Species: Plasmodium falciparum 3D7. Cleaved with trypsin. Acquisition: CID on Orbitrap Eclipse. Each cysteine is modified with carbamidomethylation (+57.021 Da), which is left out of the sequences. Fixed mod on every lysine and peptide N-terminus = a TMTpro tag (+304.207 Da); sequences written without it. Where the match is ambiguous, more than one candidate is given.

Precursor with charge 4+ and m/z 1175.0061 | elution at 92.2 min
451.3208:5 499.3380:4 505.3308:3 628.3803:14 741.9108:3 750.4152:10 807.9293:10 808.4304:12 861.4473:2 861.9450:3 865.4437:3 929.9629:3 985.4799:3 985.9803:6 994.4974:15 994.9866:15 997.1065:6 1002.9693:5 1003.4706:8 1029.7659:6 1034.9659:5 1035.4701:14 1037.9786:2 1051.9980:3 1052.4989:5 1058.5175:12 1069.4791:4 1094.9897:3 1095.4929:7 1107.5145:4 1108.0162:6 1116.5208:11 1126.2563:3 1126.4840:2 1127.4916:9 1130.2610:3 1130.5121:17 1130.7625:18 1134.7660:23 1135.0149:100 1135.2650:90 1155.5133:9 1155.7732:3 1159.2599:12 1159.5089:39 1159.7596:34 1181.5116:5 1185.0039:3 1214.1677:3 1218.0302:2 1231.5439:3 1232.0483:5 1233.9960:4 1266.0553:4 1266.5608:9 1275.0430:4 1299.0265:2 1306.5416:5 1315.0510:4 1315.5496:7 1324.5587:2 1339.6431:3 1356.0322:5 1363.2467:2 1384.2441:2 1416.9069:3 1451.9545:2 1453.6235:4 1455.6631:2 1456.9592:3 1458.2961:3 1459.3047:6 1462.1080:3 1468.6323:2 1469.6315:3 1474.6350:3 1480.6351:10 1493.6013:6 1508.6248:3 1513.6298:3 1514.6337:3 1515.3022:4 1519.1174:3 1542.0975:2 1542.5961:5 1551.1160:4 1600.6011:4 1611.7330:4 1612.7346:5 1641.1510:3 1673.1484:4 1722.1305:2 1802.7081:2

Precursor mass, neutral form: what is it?
4695.995 Da, which is the difference m/z − 1.00728 multiplied by 4.

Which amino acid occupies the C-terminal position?
Lysine, K.

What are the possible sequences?
SIGM[+15.9949]SFDNFYEGREDS[+79.9663]DDEDEEDDEDEENKK - 99%

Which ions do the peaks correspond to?
628.3803 [y5++], 1058.5175 [b7], 808.4304 [y8++ isotope], 1116.5208 [y13++], 750.4152 [y7++], 807.9293 [y8++], 1266.5608 [y16-H3PO4++ isotope], 1315.5496 [y16++ isotope], 1108.0162 [y13-NH3++], 985.9803 [y11-NH3++], 1034.9659 [b15++], 1052.4989 [y12++ isotope], 1542.5961 [b23++ isotope], 1612.7346 [b11 isotope], 1232.0483 [y15++ isotope], 451.3208 [y1], 1306.5416 [b20-H3PO4++], 1266.0553 [y16-H3PO4++], 1107.5145 [y13-H2O++], 499.3380 [y3++], 1315.0510 [y16++], 1611.7330 [b11], 1069.4791 [b16-H3PO4++], 1051.9980 [y12++], 865.4437 [y9++], 929.9629 [y10++], 985.4799 [y11-H2O++], 505.3308 [b2], 1231.5439 [y15++], 1542.0975 [b23++]